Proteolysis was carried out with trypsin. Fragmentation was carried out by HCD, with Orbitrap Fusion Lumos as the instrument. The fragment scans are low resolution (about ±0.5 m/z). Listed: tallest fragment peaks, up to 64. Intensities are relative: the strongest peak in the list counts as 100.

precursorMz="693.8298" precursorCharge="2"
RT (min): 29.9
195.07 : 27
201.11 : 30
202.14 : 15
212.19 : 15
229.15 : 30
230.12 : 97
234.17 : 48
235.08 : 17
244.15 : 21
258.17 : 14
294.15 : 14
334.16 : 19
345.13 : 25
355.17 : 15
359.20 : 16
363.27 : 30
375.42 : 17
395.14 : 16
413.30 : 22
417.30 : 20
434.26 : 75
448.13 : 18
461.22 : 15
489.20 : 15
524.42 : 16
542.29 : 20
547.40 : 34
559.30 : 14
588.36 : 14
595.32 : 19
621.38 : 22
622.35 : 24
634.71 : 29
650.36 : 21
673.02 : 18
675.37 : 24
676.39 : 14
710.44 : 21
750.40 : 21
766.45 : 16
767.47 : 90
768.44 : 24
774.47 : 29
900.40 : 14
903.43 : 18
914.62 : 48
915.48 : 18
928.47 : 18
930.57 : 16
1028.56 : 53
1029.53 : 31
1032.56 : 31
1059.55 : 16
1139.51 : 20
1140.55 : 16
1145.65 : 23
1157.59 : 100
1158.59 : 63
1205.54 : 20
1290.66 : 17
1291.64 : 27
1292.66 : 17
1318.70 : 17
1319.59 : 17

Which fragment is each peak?
234.17  y2 +SK
363.27  y3 +E
434.26  y4 +A
547.40  y5 +I
710.44  y6 +Y
767.47  y7 +G
914.62  y8 +F
1028.56  y9 +N
1157.59  y10 +E
230.12  b2 +TQ
359.20  b3 +E
417.30  y4-NH3
750.40  y7-NH3
212.19  b2-H2O
768.44  y7 iso1
915.48  y8 iso1
1029.53  y9 iso1
1158.59  y10 iso1

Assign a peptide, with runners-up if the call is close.
TQENFGYIAESK
Match probability: 99%